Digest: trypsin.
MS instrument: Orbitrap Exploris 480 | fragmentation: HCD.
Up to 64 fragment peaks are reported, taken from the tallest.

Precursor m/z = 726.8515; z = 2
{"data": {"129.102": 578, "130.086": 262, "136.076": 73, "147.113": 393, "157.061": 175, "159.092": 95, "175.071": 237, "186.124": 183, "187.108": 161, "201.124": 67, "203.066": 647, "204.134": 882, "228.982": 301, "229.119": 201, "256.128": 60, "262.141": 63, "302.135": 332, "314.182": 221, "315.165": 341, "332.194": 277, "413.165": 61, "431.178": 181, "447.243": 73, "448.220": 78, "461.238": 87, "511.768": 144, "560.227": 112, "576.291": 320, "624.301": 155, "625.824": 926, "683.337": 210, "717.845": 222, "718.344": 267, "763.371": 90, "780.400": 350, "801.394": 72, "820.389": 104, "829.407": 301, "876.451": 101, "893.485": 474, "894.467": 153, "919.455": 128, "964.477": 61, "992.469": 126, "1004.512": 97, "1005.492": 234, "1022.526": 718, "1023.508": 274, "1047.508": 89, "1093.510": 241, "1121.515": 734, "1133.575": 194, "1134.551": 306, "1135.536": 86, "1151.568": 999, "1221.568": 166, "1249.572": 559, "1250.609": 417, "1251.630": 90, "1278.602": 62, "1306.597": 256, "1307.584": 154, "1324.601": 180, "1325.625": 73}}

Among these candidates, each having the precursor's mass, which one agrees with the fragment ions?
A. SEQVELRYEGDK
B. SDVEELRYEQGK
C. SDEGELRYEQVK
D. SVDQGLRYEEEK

B; SDVEELRYEQGK. Matches among the b and y ions: 6 for A, 22 for B, 5 for C and 9 for D.

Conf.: almost certain, 99%
Peak identities: 129.102 is y1-18, 130.086 is y1-17, 136.076 is imm(Y), 147.113 is y1, 175.071 is a2, 186.124 is y2-18, 187.108 is y2-17, 201.124 is int. VE-28, 203.066 is b2, 204.134 is y2, 229.119 is int. VE, 302.135 is b3, 314.182 is y3-18, 315.165 is y3-17, 332.194 is y3, 413.165 is b4-18, 431.178 is b4, 447.243 is y7^2+, 461.238 is y4, 511.768 is y8^2+, 576.291 is y9^2+, 624.301 is y5, 625.824 is y10^2+, 683.337 is y11^2+, 717.845 is precursor-18^2+, 718.344 is precursor-17^2+, 763.371 is y6-17, 780.400 is y6, 829.407 is b7, 876.451 is y7-17, 893.485 is y7, 964.477 is a8, 992.469 is b8, 1004.512 is y8-18, 1022.526 is y8, 1121.515 is b9, 1134.551 is y9-17, 1151.568 is y9, 1249.572 is b10, 1278.602 is a11, 1306.597 is b11